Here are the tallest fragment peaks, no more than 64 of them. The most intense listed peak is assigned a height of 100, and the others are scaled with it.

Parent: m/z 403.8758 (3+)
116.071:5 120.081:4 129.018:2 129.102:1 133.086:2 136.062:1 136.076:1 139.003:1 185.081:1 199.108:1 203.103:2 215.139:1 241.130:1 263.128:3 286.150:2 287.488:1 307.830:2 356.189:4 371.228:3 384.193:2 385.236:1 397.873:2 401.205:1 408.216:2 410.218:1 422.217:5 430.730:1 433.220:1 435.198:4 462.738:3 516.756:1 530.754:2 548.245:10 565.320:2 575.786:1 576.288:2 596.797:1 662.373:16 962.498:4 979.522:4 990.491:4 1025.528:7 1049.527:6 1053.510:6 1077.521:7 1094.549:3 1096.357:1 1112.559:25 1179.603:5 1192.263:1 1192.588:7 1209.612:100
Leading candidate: REFDRRFSP
Conf.: secure, 99%
Competing matches: n/a
Mods: none
Elemental formula: C53H80N18O15
Matched intensity: 61%
Backbone bonds with an ion: 7 of 8
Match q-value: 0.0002
Source protein: Translocon-associated protein subunit beta (SSR2, P43308)
Position in protein: 137-145
Order not fixed by the main ion series: none
Annotation: 116.07 y1, 120.08 imm F, 203.10 y2, 286.15 b2, 397.87 precursor-H2O(3+), 422.22 b6-NH3(2+), 430.73 b6(2+), 433.22 b3, 462.74 y7(2+), 548.25 b4, 662.37 y5, 990.49 b7-NH3, 1053.51 y8, 1077.52 b8-NH3, 1094.55 b8, 1209.61 precursor

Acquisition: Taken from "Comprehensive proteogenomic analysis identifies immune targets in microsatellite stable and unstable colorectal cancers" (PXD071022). In terms of species, the sample is from Homo sapiens. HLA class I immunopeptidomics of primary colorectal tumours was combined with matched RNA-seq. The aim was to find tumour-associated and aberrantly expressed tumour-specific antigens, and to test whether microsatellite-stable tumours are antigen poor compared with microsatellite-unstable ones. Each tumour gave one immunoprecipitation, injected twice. Conditions of this sample: material: primary tumor tissue (large intestine); clinical group: colorectal adenocarcinoma; extract: HLA class I peptides (W6/32 immunoprecipitation). Digestion: none; peptides measured without protease treatment. Instrument of acquisition: Orbitrap Ascend.